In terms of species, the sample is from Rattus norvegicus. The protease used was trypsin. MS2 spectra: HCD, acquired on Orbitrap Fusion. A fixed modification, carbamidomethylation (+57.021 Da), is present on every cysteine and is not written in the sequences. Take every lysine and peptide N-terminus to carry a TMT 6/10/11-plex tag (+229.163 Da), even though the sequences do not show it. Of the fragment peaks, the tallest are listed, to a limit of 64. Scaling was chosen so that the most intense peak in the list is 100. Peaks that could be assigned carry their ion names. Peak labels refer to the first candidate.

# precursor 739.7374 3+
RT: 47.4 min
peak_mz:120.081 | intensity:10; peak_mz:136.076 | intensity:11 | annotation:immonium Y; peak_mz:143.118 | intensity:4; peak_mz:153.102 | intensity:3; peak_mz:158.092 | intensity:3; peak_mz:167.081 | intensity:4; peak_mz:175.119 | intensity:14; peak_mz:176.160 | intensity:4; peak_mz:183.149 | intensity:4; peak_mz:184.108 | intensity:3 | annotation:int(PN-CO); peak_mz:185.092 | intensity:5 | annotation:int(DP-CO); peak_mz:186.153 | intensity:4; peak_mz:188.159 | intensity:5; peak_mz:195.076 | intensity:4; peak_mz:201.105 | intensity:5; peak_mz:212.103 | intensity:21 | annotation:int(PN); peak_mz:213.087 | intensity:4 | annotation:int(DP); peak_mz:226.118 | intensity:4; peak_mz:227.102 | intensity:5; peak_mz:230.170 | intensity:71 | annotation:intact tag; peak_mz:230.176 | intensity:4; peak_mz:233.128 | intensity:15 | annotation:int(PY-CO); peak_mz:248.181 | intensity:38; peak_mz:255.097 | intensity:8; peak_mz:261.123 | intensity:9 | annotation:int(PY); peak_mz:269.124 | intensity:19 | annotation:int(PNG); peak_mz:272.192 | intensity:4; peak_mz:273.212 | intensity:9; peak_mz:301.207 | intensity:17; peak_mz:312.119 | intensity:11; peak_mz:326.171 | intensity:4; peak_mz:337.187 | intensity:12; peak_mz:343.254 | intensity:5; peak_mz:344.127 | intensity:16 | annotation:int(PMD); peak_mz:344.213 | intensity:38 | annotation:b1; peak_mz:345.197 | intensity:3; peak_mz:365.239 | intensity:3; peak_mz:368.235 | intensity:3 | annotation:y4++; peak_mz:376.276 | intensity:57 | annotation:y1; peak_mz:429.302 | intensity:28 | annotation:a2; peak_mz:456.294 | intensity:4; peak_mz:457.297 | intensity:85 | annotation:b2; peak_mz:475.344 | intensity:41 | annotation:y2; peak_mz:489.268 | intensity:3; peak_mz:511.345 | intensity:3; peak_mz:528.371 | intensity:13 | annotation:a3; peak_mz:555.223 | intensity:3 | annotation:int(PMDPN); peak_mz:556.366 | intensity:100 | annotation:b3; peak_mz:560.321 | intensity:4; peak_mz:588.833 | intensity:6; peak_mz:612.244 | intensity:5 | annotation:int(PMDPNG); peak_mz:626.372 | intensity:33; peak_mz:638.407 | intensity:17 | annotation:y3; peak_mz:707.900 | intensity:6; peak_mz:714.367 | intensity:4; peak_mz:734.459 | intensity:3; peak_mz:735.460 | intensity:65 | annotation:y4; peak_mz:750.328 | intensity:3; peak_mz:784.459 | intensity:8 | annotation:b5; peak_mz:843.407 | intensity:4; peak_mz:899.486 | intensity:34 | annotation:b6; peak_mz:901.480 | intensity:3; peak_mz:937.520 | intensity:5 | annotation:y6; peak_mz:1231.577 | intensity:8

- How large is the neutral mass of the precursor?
  It is 2216.190 Da, since (m/z − 1.00728) × 3 gives that value.

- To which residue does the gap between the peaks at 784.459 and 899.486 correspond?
  The match is aspartate (D): gap 115.027, residue mass 115.027.

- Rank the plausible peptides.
  NLVPMDPNGLSDPYVK (almost certain, 99%)